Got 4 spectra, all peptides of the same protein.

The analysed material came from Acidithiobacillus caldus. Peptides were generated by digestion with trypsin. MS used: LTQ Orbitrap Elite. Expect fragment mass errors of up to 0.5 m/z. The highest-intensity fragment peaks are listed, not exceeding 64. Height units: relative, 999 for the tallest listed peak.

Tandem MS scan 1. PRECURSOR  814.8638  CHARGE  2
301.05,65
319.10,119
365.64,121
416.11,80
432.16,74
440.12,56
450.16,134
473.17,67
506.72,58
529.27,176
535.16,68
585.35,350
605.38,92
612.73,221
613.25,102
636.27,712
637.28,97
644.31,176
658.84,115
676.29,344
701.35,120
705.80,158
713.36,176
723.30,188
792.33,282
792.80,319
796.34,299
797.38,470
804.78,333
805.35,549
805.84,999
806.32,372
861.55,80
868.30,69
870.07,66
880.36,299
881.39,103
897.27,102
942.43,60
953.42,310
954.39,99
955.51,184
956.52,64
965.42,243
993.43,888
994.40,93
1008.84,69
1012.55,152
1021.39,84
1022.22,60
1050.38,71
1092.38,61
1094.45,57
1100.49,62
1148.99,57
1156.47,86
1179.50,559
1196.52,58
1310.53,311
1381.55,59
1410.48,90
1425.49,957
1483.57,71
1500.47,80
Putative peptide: SMADRDGFIWMDGK (prob. 0.99)
Ions assigned: y3-H2O 301.05, y3 319.10, y4-H2O 432.16, y4 450.16, y10++ 612.73, y5 636.27, y5 M+1 637.28, b6 676.29, y12++ 705.80, b12++ 713.36, precursor-H2O++ 805.84, b8 880.36, b8 M+1 881.39, y8 953.42, y8 M+1 954.39, a9 965.42, b9 993.43, b9 M+1 994.40, y9-H2O 1050.38, b10 1179.50, b11 1310.53, b12 1425.49

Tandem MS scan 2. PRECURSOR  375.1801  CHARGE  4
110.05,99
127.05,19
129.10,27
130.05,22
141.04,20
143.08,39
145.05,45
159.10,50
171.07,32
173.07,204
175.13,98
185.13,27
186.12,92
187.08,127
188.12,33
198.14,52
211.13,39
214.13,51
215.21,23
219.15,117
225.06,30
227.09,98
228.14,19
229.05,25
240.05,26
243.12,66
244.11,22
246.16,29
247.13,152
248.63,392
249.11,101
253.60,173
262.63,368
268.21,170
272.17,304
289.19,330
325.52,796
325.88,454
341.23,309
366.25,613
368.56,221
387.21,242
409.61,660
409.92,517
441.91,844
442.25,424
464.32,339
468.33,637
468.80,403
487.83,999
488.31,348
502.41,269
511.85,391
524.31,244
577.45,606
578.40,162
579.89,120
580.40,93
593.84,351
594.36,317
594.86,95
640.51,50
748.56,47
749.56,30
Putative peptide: RDDHPEWLHHVG (prob. 0.99)
Ions assigned: H immonium 110.05, a1 129.10, W immonium 159.10, y2 175.13, b4++ 262.63, b2 272.17, y8+++ 325.88, b3 387.21, y10+++ 409.61, b7++ 468.80, y8++ 487.83, b4 524.31, b9++ 593.84, y6 748.56

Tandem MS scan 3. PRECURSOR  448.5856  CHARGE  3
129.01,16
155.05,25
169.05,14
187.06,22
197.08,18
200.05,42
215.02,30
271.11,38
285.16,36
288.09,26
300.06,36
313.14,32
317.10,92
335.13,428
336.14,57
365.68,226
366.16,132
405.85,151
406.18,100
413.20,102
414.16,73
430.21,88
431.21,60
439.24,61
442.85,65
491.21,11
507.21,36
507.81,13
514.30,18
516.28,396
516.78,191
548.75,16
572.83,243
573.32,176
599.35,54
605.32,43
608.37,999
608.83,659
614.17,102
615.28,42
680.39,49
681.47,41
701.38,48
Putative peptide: GAAIFRLTEHTK (prob. 0.99)
Ions assigned: b3 200.05, b4 313.14, b7++ 365.68, b10+++ 366.16, y10+++ 405.85, y4 514.30, y8++ 516.28, y9++ 572.83, y10++ 608.37

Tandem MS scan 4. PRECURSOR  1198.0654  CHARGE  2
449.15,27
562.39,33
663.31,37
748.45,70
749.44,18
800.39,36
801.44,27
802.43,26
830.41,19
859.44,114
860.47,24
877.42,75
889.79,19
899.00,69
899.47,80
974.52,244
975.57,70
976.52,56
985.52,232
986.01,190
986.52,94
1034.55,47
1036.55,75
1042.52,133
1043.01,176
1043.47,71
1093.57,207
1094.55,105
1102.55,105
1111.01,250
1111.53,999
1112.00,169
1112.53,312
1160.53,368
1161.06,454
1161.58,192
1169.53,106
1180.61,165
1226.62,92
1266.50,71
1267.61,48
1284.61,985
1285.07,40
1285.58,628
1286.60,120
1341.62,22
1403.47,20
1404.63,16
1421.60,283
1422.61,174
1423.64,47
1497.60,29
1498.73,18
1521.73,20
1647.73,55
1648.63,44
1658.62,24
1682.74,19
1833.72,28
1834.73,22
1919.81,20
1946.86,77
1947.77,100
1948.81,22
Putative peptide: YFDTVSGKRDDHPEWLHHVG (prob. 0.99)
Ions assigned: y4 449.15, y5 562.39, y6 748.45, y6 M+1 749.44, y7-H2O 859.44, y7-H2O M+1 860.47, y7 877.42, y8 974.52, y8 M+1 975.57, y17++ 985.52, b9-H2O 1036.55, b17++ 1042.52, y18++ 1043.01, y9-H2O 1093.57, y9-H2O M+1 1094.55, b18++ 1111.01, y9 1111.53, b19++ 1160.53, b10 1169.53, y10 1226.62, b11-H2O 1266.50, b11 1284.61, y11 1341.62, b12 1421.60, b12 M+1 1422.61, y12 1497.60, y12 M+1 1498.73, b14 1647.73, b14 M+1 1648.63, b15 1833.72, b15 M+1 1834.73, b16 1946.86, b16 M+1 1947.77

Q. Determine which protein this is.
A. Branched-chain-amino-acid aminotransferase (ilvE, A0A1E7YWG9).

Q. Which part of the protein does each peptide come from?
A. SMADRDGFIWMDGK (2-15), GAAIFRLTEHTK (49-60), YFDTVSGKRDDHPEWLHHVG (288-307), RDDHPEWLHHVG (296-307).

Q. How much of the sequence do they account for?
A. 46 out of 307 residues (15%).